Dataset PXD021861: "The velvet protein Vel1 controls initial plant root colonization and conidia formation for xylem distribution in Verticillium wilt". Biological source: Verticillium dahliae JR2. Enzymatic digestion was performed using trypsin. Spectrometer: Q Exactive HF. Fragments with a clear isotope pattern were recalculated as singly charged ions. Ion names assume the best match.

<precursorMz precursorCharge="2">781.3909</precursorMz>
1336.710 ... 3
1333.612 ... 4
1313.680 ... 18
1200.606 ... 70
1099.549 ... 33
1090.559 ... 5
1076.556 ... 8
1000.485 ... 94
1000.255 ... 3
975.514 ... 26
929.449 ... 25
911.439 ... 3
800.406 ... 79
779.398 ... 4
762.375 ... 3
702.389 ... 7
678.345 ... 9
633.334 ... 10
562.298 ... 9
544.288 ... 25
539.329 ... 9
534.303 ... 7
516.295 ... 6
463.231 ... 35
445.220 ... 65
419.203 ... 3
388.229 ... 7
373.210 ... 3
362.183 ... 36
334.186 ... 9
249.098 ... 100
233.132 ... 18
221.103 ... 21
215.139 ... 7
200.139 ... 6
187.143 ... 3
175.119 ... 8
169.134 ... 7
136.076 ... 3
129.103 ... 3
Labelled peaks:
- y1 +R, 175.119
- y3 +VN, 388.229
- y6 +PWE, 800.406
- y7 +E, 929.449
- y8 +A, 1000.485
- y9 +V, 1099.549
- y10 +T, 1200.606
- y11 +I, 1313.680
- b2 +(-17.03)-QH, 249.098
- b3 +I, 362.183
- b4 +T, 463.231
- b5 +V, 562.298
- b6 +A, 633.334
- b7 +E, 762.375
- y7-H2O, 911.439
- b4-H2O, 445.220
- b5-H2O, 544.288
- a2, 221.103
- a3, 334.186
- a5, 534.303
- int. IT-CO, 187.143
- int. IT, 215.139
Best match: (-17.03)-QHITVAEPWEVNR
Estimated confidence: 99%
Also possible: nothing close
Modifications: cyclisation to pyroglutamate on the N-terminus | Theoretical neutral mass: 1560.7685 Da | Precursor mass error: -0.8 ppm | Matched intensity: 84% | Observed mass: 1560.767 Da